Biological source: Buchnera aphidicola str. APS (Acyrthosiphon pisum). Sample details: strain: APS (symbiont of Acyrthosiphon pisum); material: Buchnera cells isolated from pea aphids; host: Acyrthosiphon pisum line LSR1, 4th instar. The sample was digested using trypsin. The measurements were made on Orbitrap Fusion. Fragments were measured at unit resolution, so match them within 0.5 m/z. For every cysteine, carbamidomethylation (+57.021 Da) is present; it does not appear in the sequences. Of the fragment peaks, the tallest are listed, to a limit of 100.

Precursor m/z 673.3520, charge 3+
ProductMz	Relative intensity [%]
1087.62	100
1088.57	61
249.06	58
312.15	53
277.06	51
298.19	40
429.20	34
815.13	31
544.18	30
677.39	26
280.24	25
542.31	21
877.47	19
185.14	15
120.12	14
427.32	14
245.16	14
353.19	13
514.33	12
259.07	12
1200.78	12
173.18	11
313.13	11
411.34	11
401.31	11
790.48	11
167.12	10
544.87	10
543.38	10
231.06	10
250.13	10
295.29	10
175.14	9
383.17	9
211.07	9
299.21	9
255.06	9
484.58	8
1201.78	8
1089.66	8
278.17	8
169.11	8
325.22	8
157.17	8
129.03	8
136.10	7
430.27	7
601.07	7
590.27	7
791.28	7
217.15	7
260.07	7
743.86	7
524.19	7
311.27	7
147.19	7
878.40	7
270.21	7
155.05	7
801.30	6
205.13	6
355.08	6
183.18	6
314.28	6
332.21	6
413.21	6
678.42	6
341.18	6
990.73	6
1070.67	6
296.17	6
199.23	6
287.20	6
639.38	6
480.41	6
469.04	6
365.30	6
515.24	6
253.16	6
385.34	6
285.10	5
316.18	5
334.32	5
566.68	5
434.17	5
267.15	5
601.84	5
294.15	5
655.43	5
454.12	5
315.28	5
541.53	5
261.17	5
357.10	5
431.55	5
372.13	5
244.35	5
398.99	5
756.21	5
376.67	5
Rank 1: EFIPSLMLPLSLSYDHR 99%
Mods: none | Formula: C93H144N22O26S | Theoretical neutral mass: 2017.0343 Da | From protein: Dihydrolipoyllysine-residue acetyltransferase component of pyruvate dehydrogenase complex (aceF, P57302) | Measured neutral mass: 2017.034 Da | Residues the ladder does not order: E1-F2, P4-M7, P9-L10
Labelled peaks:
ion	m/z
Imm-F	120.12
Imm-Y	136.10
y1	175.14
a2	249.06
b2-H2O	259.07
b2	277.06
y2-NH3	295.29
y2	312.15
y10³⁺	401.31
y3	427.32
y9²⁺	544.18
y4	590.27
y10²⁺	601.07
y5	677.39
y5 13C	678.42
y6	790.48
y14²⁺	815.13
y7	877.47
y7 13C	878.40
y9	1087.62
y9 13C	1088.57
y10	1200.78
y10 13C	1201.78